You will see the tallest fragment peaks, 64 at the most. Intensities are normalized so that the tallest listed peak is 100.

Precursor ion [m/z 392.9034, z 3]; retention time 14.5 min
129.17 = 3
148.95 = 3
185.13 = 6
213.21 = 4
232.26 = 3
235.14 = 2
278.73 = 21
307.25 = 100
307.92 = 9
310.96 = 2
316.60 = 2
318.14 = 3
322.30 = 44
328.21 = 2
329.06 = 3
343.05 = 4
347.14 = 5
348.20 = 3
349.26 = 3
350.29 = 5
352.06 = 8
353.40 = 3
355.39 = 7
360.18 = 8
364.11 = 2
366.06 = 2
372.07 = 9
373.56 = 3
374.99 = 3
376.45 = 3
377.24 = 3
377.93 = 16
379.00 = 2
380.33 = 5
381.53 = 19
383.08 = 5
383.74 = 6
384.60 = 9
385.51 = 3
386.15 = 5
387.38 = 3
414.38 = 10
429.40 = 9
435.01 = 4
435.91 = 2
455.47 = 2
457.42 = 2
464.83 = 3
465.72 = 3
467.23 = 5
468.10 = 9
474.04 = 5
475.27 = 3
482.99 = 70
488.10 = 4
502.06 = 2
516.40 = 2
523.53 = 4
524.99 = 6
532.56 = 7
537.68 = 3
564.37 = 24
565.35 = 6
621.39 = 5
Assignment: LVHVDK[+57.0215]RPR [very low, 30%]; LVHVD[+57.0215]KRPR [very low, 10%]; something else [low, 60%]
The doubt is over which residue is modified.
Annotation (best match): 307.25 = y4^2; 482.99 = y7^2; 322.30 = a3 or y7^3; 564.37 = b5; 414.38 = y6^2; 565.35 = b5+i; 350.29 = b3; 213.21 = b2

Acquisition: The biological material was derived from Mus musculus. Protease used: trypsin. The fragmentation method was CID, and the measurements were made on LTQ Orbitrap Elite. Fragments were measured at unit resolution, so match them within 0.5 m/z.